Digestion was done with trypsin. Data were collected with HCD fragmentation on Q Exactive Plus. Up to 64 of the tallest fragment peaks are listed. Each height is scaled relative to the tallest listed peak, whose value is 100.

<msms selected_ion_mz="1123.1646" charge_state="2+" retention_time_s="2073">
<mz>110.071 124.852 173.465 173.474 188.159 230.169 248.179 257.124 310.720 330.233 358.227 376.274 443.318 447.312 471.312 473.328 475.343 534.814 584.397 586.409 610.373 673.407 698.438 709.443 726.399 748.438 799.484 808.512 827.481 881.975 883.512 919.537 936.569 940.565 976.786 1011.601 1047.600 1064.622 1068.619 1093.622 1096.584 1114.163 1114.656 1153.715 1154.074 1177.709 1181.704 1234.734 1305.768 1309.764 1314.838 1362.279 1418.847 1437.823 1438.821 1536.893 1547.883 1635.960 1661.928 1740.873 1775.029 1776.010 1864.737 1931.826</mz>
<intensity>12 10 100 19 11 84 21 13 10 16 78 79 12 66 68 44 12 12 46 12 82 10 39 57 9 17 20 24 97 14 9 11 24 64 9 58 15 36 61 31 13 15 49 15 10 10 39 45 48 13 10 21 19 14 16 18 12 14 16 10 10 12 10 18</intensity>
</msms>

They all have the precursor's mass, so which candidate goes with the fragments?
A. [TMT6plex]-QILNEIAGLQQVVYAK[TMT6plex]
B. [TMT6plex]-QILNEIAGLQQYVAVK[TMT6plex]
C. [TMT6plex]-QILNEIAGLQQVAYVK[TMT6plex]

The answer is [TMT6plex]-QILNEIAGLQQVVYAK[TMT6plex], option A. Per candidate, the matched b and y ions number 27 for A, 23 for B and 25 for C.

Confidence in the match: confident
Marked peaks: cleaved tag (230.17); internal QQ (257.12); a1 (330.23); b1 (358.23); y1 (376.27); a2 (443.32); y2 (447.31); b2 (471.31); b3 (584.40); y3 (610.37); b4 (698.44); y4 (709.44); a5 (799.48); y5 (808.51); b5 (827.48); y6-NH3 (919.54); y6 (936.57); b6 (940.57); b7 (1011.60); y7-NH3 (1047.60); y7 (1064.62); b8 (1068.62); p-H2O(2+) (1114.16); p-NH3(2+) (1114.66); a9 (1153.72); y8 (1177.71); b9 (1181.70); y9 (1234.73); y10 (1305.77); b10 (1309.76); y11 (1418.85); b11 (1437.82); b11 isotope (1438.82); b12 (1536.89); y12 (1547.88); b13 (1635.96); y13 (1661.93); y14 (1775.03)